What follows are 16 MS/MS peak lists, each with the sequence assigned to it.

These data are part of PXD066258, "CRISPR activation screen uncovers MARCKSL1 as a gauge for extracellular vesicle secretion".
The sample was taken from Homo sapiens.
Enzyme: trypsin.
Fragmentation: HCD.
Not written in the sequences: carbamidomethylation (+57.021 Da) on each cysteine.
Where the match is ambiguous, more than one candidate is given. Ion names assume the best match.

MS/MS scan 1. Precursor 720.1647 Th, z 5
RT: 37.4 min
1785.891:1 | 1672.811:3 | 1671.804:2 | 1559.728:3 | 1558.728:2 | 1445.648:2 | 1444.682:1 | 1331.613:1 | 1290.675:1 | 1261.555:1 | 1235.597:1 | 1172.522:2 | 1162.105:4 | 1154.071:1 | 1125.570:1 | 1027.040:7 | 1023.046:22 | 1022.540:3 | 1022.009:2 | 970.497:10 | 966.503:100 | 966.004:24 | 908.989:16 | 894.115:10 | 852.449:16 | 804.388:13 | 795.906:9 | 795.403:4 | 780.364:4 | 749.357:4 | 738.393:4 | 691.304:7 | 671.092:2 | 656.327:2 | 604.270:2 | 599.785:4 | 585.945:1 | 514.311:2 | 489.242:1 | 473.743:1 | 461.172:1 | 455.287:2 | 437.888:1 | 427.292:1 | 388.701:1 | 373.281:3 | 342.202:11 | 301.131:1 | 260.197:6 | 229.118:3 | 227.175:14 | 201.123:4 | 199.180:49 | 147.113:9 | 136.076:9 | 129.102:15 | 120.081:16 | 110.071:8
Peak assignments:
* 110.071 = immonium H
* 120.081 = immonium F
* 129.102 = y1-H2O
* 136.076 = immonium Y
* 147.113 = y1
* 437.888 = y11³⁺
* 473.743 = y8²⁺
* 599.785 = y10²⁺
* 656.327 = y11²⁺
* 691.304 = b5
* 749.357 = y13²⁺
* 804.388 = b6
* 894.115 = y23³⁺
* 1154.071 = y20²⁺
* 1235.597 = y21²⁺
* 1290.675 = b10
Candidate peptides:
- EREEFLIPIYHQVAVQFADLHDTPGRMQEK (0.90)
Mods: none | From protein: Acetyl-CoA carboxylase 1 (ACACA, Q13085) | Order not fixed by the main ion series: E1-F5, P8-I9, H11-F17, A18-D19, H21-D22, T23-E29

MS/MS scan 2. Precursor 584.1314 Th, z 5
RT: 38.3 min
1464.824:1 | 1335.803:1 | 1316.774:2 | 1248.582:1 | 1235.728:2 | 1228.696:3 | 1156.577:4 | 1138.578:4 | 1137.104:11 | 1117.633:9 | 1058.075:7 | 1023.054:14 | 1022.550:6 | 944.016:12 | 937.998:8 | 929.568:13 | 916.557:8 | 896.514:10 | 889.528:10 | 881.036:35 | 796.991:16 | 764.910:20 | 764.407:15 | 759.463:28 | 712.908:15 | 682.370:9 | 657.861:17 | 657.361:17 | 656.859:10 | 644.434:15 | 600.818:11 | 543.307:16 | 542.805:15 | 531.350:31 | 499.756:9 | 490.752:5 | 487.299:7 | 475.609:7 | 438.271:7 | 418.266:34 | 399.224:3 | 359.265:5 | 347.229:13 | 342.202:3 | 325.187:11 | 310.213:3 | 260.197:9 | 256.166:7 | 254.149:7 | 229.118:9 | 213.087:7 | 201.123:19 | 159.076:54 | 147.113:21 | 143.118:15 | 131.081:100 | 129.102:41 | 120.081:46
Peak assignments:
* 120.081 = immonium F
* 129.102 = y1-H2O
* 131.081 = a2
* 147.113 = y1
* 159.076 = b2
* 201.123 = y4-NH3²⁺
* 229.118 = LD internal
* 260.197 = y2
* 342.202 = LDL internal
* 347.229 = y3
* 399.224 = LGLD internal
* 418.266 = y4
* 531.350 = y5
* 644.434 = y6
* 682.370 = b20³⁺
* 759.463 = y7
* 796.991 = y15²⁺
* 881.036 = y17²⁺
* 896.514 = y25³⁺
* 916.557 = y18²⁺
* 929.568 = y9
* 937.998 = b18²⁺
* 1023.054 = b20²⁺
* 1137.104 = b22²⁺
* 1156.577 = b11
Candidate peptides:
- SAASEQHVFKAPAPRPSLLGLDLLASLK (0.99)
Mods: none | From protein: Pre-mRNA-splicing factor ATP-dependent RNA helicase PRP16 (DHX38, Q92620) | Order not fixed by the main ion series: S1-A2, S4-K10, P12-A13, P14-L18

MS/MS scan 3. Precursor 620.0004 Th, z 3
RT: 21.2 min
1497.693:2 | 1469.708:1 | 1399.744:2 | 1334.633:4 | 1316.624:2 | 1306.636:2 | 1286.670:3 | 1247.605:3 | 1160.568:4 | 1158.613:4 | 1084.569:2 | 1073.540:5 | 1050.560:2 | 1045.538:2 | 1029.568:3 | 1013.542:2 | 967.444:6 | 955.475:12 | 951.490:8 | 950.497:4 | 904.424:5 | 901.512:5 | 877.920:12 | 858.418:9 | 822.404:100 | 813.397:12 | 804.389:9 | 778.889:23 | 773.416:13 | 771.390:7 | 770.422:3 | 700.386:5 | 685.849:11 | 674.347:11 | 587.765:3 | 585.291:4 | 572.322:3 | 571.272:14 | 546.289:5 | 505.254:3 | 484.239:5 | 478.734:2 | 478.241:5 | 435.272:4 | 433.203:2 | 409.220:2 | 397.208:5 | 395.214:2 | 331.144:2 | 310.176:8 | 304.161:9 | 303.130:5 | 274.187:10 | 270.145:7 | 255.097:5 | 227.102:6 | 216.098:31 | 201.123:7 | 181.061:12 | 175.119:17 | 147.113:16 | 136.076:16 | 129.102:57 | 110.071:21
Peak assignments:
* 175.119 = y1
* 304.161 = y2
* 433.203 = y3
* 546.289 = y4
* 572.322 = b5
* 674.347 = y5
* 700.386 = b6
* 773.416 = y6
* 901.512 = y7
* 1029.568 = y8
* 1158.613 = y9
* 1286.670 = y10
* 1399.744 = y11
Candidate peptides:
- KAMQIQEQKVQLEER (0.90)
Mods: none | From protein: Structural maintenance of chromosomes protein 4 (SMC4, Q9NTJ3) | Order not fixed by the main ion series: K1-Q4

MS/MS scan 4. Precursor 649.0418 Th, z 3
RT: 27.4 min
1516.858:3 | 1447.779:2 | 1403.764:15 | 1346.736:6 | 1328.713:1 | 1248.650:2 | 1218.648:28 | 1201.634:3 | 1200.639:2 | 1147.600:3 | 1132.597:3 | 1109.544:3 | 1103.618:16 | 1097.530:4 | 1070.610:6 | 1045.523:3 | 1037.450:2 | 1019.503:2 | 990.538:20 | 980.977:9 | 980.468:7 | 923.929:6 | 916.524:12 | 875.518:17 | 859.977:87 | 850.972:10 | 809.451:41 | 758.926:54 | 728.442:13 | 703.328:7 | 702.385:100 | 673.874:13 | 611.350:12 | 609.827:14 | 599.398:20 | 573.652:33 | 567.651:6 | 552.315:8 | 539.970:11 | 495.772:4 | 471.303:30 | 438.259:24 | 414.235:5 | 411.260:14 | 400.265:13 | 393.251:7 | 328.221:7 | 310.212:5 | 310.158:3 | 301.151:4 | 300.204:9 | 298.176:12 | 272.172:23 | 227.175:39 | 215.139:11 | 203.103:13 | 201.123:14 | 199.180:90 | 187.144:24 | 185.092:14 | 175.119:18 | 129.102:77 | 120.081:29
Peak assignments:
* 120.081 = immonium F
* 175.119 = y1
* 185.092 = TT-H2O internal
* 187.144 = LT-CO internal
* 199.180 = a2
* 203.103 = TT internal
* 215.139 = LT internal
* 227.175 = b2
* 272.172 = y2
* 300.204 = y5²⁺
* 301.151 = GKD internal
* 310.212 = b3-H2O
* 328.221 = b3
* 400.265 = y3
* 411.260 = b4-H2O
* 414.235 = IGKD internal
* 438.259 = y7²⁺
* 471.303 = y4
* 495.772 = y8²⁺
* 539.970 = y14³⁺
* 552.315 = y9²⁺
* 573.652 = y15³⁺
* 599.398 = y5
* 609.827 = y10²⁺
* 611.350 = y16³⁺
* 702.385 = y12²⁺
* 728.442 = y6
* 758.926 = y13²⁺
* 809.451 = y14²⁺
* 850.972 = y15-H2O²⁺
* 859.977 = y15²⁺
* 875.518 = y7
* 916.524 = y16²⁺
* 990.538 = y8
* 1070.610 = b10
* 1103.618 = y9
* 1218.648 = y10
* 1328.713 = b12-H2O
* 1403.764 = y12
* 1516.858 = y13
Candidate peptides:
- LLTTIGKDLDFEKAKPR (0.99)
Mods: none | Order not fixed by the main ion series: G6-K7

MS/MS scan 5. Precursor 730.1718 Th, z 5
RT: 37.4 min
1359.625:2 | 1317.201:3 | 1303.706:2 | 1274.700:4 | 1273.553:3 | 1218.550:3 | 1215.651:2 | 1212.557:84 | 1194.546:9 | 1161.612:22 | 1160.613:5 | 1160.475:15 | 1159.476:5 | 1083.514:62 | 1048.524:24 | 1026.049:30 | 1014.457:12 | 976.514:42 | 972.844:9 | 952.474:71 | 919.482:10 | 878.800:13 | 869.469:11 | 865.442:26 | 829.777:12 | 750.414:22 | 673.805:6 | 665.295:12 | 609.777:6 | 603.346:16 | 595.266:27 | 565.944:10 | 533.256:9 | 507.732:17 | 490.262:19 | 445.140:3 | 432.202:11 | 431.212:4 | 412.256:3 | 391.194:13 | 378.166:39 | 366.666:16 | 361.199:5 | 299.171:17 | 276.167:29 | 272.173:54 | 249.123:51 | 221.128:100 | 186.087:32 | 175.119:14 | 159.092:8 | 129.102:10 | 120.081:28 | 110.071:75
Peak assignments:
* 110.071 = immonium H
* 120.081 = immonium F
* 175.119 = y1
* 272.173 = y2
* 299.171 = IQG internal
* 366.666 = y5²⁺
* 432.202 = y3
* 507.732 = y8²⁺
* 565.944 = y14³⁺
* 595.266 = y4
* 609.777 = y10²⁺
* 665.295 = y11-NH3²⁺
* 673.805 = y11²⁺
* 976.514 = b17²⁺
* 1014.457 = y8
* 1026.049 = b18²⁺
* 1218.550 = y10
* 1317.201 = b23²⁺
Candidate peptides:
- (pyro)-QMGLFNFRPSVRPVPLEVHIQGFPGQHYCPR (0.90)
Mods: cyclisation to pyroglutamate on the N-terminus | From protein: Activating signal cointegrator 1 complex subunit 3 (ASCC3, Q8N3C0) | Order not fixed by the main ion series: Q1-E17, H19-I20, G22-F23, P24-Q26

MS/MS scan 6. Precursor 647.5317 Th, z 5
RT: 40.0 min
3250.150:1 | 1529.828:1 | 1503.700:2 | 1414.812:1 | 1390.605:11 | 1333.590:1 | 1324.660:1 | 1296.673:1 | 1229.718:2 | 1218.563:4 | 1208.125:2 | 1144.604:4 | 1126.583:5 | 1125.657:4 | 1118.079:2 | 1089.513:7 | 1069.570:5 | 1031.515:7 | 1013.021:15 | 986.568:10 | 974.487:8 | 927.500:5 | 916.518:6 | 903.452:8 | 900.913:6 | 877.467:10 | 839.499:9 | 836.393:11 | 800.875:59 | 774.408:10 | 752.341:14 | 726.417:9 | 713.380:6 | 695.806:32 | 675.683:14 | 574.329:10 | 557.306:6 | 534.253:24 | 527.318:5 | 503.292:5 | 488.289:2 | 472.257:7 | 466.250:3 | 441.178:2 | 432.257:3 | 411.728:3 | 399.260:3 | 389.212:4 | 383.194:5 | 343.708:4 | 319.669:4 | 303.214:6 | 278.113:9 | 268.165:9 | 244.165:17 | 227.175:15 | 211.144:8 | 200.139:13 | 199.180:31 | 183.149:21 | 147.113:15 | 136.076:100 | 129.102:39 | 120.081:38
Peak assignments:
* 120.081 = immonium F
* 129.102 = y1-H2O
* 136.076 = immonium Y
* 147.113 = y1
* 199.180 = a2
* 227.175 = b2
* 278.113 = YN internal
* 441.178 = YYN internal
* 472.257 = b4
* 675.683 = y18³⁺
* 713.380 = y19³⁺
* 726.417 = y6
* 839.499 = y7
* 877.467 = y15²⁺
* 986.568 = y8
* 1013.021 = y18²⁺
* 1069.570 = y19²⁺
* 1118.079 = y20-NH3²⁺
* 1126.583 = y20²⁺
* 1208.125 = y21²⁺
* 1324.660 = y23-NH3²⁺
* 1414.812 = y12
* 1529.828 = y13
Candidate peptides:
- LIMNPSYYNLGDVSHDSVNKFLSHLIEK (0.90)
Mods: none | From protein: Activating signal cointegrator 1 complex subunit 3 (ASCC3, Q8N3C0) | Order not fixed by the main ion series: M3-N4, P5-Y7, G11-V13, S14-H15, S17-K20, S23-E27

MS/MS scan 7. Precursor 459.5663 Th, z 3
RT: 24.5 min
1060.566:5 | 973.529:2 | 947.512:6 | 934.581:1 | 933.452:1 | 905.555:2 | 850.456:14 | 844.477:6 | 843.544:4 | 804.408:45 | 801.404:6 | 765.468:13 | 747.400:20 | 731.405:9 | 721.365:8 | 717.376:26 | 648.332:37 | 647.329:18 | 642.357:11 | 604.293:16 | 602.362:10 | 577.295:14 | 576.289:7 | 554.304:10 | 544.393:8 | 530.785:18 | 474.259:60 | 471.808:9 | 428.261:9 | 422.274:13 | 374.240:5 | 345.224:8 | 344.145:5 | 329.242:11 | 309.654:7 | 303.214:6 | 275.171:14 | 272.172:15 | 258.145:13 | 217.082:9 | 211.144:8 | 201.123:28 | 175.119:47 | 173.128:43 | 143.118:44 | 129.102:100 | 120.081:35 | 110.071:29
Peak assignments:
* 175.119 = y1
* 345.224 = y3
* 530.785 = y9²⁺
* 602.362 = y5
* 731.405 = y6
* 973.529 = y8
* 1060.566 = y9
Candidate peptides:
- CGVSELEKEGLR (0.99)
Mods: only the fixed ones | Order not fixed by the main ion series: C1-V3, E5-L6, K8-E9, G10-L11

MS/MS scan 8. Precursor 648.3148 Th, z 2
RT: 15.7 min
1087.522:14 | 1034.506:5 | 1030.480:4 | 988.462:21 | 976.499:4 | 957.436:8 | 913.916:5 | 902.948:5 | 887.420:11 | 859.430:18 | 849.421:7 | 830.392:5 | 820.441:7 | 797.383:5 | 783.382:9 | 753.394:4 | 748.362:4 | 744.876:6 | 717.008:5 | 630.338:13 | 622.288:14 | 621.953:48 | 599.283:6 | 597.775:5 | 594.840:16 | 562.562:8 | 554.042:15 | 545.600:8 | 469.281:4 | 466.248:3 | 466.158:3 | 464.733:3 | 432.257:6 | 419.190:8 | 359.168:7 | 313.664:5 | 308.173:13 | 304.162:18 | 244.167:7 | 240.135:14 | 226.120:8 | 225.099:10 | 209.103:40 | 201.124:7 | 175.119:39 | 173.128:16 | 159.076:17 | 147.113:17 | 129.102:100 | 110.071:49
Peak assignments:
* 110.071 = immonium H
* 129.102 = y1-H2O
* 147.113 = y1
* 209.103 = b2
* 308.173 = b3
* 466.248 = b5
* 830.392 = y7
* 887.420 = y8
* 988.462 = y9
* 1087.522 = y10
Candidate peptides:
- AHVTGPVEDNEK (0.90)
Mods: none | From protein: Plexin-A1 (PLXNA1, Q9UIW2) | Order not fixed by the main ion series: A1-H2, P6-E11

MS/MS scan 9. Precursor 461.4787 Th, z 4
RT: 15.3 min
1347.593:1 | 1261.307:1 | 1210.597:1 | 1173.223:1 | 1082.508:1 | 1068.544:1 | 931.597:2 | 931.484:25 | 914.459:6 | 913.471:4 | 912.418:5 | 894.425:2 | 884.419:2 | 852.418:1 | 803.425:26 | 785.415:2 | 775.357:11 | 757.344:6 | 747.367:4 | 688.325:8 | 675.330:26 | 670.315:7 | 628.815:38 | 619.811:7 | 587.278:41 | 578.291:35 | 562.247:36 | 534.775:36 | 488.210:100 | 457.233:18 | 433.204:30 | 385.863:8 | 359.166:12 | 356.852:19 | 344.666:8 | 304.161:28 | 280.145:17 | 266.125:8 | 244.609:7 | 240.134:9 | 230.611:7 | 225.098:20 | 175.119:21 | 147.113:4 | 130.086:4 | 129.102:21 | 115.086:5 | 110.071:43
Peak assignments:
* 110.071 = immonium H
* 175.119 = y1
* 225.098 = SH internal
* 244.609 = b4²⁺
* 266.125 = HQ internal
* 304.161 = y2
* 344.666 = b6²⁺
* 356.852 = y8³⁺
* 359.166 = b3
* 385.863 = y9³⁺
* 433.204 = y3
* 488.210 = b4
* 534.775 = y8²⁺
* 562.247 = y4
* 578.291 = y9²⁺
* 587.278 = b5
* 619.811 = y10-H2O²⁺
* 628.815 = y10²⁺
* 670.315 = b6-H2O
* 675.330 = y5
* 688.325 = b6
* 747.367 = a7
* 757.344 = b7-H2O
* 775.357 = b7
* 785.415 = y6-H2O
* 803.425 = y6
* 884.419 = a8
* 912.418 = b8
* 913.471 = y7-H2O
* 914.459 = y7-NH3
* 931.484 = y7
* 1068.544 = y8
Candidate peptides:
- SRDEVTSHQKLEEER (0.99)
Mods: none | From protein: CAP-Gly domain-containing linker protein 1 (CLIP1, P30622) | Order not fixed by the main ion series: S1-D3

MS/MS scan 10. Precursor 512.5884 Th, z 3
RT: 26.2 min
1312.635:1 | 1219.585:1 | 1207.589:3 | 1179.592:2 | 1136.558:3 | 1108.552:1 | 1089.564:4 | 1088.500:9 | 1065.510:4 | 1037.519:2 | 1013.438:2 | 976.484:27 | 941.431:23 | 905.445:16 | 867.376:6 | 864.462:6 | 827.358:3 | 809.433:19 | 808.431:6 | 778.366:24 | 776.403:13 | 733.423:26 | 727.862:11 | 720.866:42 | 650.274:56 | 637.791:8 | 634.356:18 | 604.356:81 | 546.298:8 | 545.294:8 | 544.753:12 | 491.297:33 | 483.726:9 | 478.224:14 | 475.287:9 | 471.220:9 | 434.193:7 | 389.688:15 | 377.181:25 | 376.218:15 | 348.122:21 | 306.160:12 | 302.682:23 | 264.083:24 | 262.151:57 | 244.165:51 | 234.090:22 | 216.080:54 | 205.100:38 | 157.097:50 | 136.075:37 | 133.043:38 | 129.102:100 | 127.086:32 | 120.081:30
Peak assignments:
* 120.081 = immonium F
* 205.100 = a2
* 302.682 = y5²⁺
* 348.122 = b3
* 604.356 = y5
* 776.403 = y7
* 905.445 = y8
* 976.484 = y9
* 1089.564 = y10
Candidate peptides:
- TMDVIAEGDPGFKR (0.90)
Mods: none | From protein: Protein FAM114A2 (FAM114A2, Q9NRY5) | Order not fixed by the main ion series: T1-D3, G8-D9, P10-R14

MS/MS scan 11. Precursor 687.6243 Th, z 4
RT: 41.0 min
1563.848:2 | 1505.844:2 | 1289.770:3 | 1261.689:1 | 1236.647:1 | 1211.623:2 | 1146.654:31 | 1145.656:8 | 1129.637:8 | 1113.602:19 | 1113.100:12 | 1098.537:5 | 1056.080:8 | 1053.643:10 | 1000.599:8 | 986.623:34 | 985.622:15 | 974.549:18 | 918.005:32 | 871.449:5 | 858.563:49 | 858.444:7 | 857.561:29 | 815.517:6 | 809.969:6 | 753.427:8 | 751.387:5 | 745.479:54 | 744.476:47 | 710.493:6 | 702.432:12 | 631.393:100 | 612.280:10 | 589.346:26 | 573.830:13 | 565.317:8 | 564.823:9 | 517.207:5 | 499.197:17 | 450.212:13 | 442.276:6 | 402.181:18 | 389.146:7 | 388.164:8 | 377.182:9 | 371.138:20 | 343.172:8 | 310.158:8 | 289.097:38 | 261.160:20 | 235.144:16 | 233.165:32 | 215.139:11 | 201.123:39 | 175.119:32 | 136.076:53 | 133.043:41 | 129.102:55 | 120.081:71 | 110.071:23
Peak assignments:
* 110.071 = immonium H
* 120.081 = immonium F
* 136.076 = immonium Y
* 175.119 = y1
* 233.165 = a2
* 261.160 = b2
* 377.182 = YVN internal
* 442.276 = y4
* 753.427 = y13²⁺
* 809.969 = y14²⁺
* 918.005 = y16²⁺
* 974.549 = y17²⁺
* 1053.643 = y9
* 1056.080 = y18²⁺
* 1113.100 = y19²⁺
* 1113.602 = y19²⁺ isotope
* 1289.770 = y11
* 1505.844 = y13
Candidate peptides:
- IFYVNYLSELSEHVKLEQLGIPR (0.99)
Mods: none | From protein: Rho GTPase-activating protein 1 (ARHGAP1, Q07960) | Order not fixed by the main ion series: I1-F2, Y3-V4, S8-E9, S11-E12, H13-V14, K15-L19, G20-P22

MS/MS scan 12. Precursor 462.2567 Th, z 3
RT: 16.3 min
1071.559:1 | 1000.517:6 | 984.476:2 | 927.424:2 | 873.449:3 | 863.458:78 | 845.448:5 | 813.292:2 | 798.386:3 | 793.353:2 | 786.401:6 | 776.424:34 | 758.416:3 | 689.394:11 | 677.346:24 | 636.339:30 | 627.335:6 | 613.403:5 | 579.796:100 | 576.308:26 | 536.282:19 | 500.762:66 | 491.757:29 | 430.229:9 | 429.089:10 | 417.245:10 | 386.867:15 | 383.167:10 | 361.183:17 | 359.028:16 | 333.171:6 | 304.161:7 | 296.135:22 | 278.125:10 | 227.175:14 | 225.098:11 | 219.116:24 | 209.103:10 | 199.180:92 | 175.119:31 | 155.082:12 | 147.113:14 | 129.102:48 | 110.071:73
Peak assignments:
* 110.071 = immonium H
* 175.119 = y1
* 199.180 = a2
* 209.103 = AH internal
* 225.098 = HS internal
* 227.175 = b2
* 278.125 = SAH-H2O internal
* 296.135 = SAH internal
* 304.161 = y2
* 361.183 = y3
* 383.167 = SAHS internal
* 386.867 = y11³⁺
* 491.757 = y9-H2O²⁺
* 500.762 = y9²⁺
* 536.282 = y10²⁺
* 576.308 = y5
* 579.796 = y11²⁺
* 627.335 = y12-H2O²⁺
* 636.339 = y12²⁺
* 689.394 = y6
* 758.416 = y7-H2O
* 776.424 = y7
* 845.448 = y8-H2O
* 863.458 = y8
* 1000.517 = y9
* 1071.559 = y10
Candidate peptides:
- LISAHSSLSKGER (0.99)
Mods: none | From protein: E3 ubiquitin-protein ligase MYCBP2 (MYCBP2, O75592) | Order not fixed by the main ion series: S9-K10

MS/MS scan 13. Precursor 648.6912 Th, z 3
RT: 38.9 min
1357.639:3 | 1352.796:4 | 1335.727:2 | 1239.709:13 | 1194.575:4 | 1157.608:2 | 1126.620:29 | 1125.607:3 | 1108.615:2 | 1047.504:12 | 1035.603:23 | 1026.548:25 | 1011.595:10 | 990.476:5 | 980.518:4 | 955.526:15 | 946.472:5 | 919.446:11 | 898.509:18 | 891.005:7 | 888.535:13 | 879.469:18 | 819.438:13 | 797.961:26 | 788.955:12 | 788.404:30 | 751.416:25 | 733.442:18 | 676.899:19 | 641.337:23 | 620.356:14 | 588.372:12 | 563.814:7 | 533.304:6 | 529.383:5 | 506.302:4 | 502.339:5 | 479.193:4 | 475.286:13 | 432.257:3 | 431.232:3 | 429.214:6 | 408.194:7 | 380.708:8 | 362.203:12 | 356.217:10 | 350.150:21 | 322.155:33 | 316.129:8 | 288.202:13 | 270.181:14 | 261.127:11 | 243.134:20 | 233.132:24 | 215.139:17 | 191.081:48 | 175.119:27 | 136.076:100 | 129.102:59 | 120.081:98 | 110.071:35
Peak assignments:
* 110.071 = immonium H
* 129.102 = y1-H2O
* 136.076 = immonium Y
* 322.155 = a2
* 350.150 = b2
* 356.217 = ELL internal
* 429.214 = WEL internal
* 479.193 = b3
* 506.302 = y9²⁺
* 563.814 = y10²⁺
* 620.356 = y11²⁺
* 676.899 = y12²⁺
* 733.442 = y13²⁺
* 788.955 = y14-H2O²⁺
* 797.961 = y14²⁺
* 891.005 = y15²⁺
* 898.509 = y8
* 1011.595 = y9
* 1108.615 = y10-H2O
* 1126.620 = y10
* 1239.709 = y11
* 1352.796 = y12
Candidate peptides:
- YWELLIDLSKGTQHLK (0.99)
Mods: none | From protein: Anaphase-promoting complex subunit 1 (ANAPC1, Q9H1A4) | Order not fixed by the main ion series: S9-K16

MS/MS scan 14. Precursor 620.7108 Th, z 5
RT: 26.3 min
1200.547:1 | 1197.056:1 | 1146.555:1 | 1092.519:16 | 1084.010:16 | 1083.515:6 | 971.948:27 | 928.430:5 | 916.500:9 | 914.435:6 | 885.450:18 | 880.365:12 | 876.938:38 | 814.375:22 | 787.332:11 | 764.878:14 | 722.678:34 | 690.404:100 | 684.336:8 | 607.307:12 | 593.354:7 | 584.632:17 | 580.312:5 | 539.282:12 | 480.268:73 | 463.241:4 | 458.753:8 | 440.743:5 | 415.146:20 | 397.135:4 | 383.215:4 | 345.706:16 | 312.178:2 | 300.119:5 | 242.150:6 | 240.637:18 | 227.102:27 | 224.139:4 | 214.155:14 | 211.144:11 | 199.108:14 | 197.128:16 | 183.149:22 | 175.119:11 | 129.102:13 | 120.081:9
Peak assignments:
* 120.081 = immonium F
* 175.119 = y1
* 183.149 = PL-CO internal
* 199.108 = PE-CO internal
* 211.144 = PL internal
* 214.155 = a2
* 224.139 = b2-H2O
* 227.102 = PE internal
* 240.637 = y4²⁺
* 242.150 = b2
* 300.119 = PSD internal
* 312.178 = y2
* 345.706 = y6²⁺
* 383.215 = y3
* 415.146 = PSDD internal
* 458.753 = y8²⁺
* 463.241 = y4-NH3
* 480.268 = y4
* 539.282 = b5-H2O
* 593.354 = y5
* 690.404 = y6
* 876.938 = b16-NH3²⁺
* 885.450 = b16²⁺
* 916.500 = y8
* 1083.515 = b20-H2O²⁺
* 1084.010 = b20-NH3²⁺
* 1092.519 = b20²⁺
* 1146.555 = y10
* 1197.056 = b22-NH3²⁺
Candidate peptides:
- QLSIDTRPFRPASEGNPSDDPEPLPAHR (0.90)
Mods: none | From protein: E3 ubiquitin-protein ligase UBR5 (UBR5, O95071) | Order not fixed by the main ion series: Q1-L2, S3-N16, P17-S18, P21-E22

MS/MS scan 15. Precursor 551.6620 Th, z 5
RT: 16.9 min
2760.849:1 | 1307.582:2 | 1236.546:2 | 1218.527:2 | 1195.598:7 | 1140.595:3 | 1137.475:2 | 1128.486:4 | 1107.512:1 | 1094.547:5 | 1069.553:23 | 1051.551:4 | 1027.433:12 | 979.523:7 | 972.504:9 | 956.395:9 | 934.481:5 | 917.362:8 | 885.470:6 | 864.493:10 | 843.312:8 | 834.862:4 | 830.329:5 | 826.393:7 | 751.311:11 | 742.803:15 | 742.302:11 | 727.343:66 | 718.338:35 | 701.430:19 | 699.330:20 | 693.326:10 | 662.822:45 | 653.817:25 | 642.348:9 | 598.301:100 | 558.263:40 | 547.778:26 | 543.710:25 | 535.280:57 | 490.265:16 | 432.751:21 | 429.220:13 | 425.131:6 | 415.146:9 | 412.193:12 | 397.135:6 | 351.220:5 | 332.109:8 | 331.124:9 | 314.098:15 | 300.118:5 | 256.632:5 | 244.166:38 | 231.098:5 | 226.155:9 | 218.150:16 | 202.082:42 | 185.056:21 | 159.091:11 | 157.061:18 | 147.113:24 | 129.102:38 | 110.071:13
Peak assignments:
* 110.071 = immonium H
* 129.102 = y1-H2O
* 147.113 = y1
* 226.155 = y2-H2O
* 244.166 = y2
* 300.118 = PSD internal
* 314.098 = ESD-H2O internal
* 332.109 = ESD internal
* 412.193 = b4-NH3
* 429.220 = b4
* 535.280 = y10²⁺
* 558.263 = b5
* 642.348 = y6
* 699.330 = y20³⁺
* 742.302 = b14-H2O²⁺
* 742.803 = b14-NH3²⁺
* 751.311 = b14²⁺
* 834.862 = b16-NH3²⁺
* 885.470 = y8
* 972.504 = y9
* 1051.551 = y10-H2O
* 1069.553 = y10
* 1140.595 = y11
Candidate peptides:
- QRGSETGSETHESDLAPSDKEAPTPK (0.90)
Mods: none | From protein: Protein PRRC2A (PRRC2A, P48634) | Order not fixed by the main ion series: Q1-S4, G7-D14, D19-K20, E21-T24

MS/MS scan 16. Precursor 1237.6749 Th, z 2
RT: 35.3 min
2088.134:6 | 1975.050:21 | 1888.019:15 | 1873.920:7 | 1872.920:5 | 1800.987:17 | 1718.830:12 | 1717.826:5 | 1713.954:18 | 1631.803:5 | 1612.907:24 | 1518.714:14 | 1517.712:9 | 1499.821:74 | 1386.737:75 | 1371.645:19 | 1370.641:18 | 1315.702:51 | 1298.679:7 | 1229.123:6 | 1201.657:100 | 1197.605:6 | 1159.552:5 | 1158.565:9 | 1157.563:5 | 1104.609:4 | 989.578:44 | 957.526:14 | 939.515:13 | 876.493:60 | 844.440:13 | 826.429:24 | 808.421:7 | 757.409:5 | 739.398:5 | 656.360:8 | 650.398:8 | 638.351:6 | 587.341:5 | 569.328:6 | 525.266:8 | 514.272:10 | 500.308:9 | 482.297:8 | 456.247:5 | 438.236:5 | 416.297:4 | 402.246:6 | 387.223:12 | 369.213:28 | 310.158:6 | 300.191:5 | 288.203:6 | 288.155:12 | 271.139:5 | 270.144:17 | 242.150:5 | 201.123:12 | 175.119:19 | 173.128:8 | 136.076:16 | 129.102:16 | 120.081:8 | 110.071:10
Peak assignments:
* 136.076 = immonium Y
* 173.128 = a2
* 175.119 = y1
* 201.123 = b2
* 270.144 = b3-H2O
* 288.155 = b3
* 288.203 = y2
* 300.191 = LSV internal
* 369.213 = b4-H2O
* 387.223 = b4
* 416.297 = y3
* 482.297 = b5-H2O
* 500.308 = b5
* 569.328 = b6-H2O
* 587.341 = b6
* 650.398 = y5
* 656.360 = b7-H2O
* 844.440 = b9-H2O
* 876.493 = y7
* 957.526 = b10-H2O
* 989.578 = y8
* 1104.609 = y9
* 1201.657 = y10
* 1298.679 = y11-NH3
* 1315.702 = y11
* 1386.737 = y12
* 1499.821 = y13
* 1612.907 = y14
* 1713.954 = y15
* 1800.987 = y16
* 1888.019 = y17
* 1975.050 = y18
* 2088.134 = y19
Candidate peptides:
- SLSVLSSSTIIANPDIPEAYKLR (0.99)
Mods: none | From protein: Replication protein A 70 kDa DNA-binding subunit (RPA1, P27694) | Order not fixed by the main ion series: S1-L2, P17-E18, A19-Y20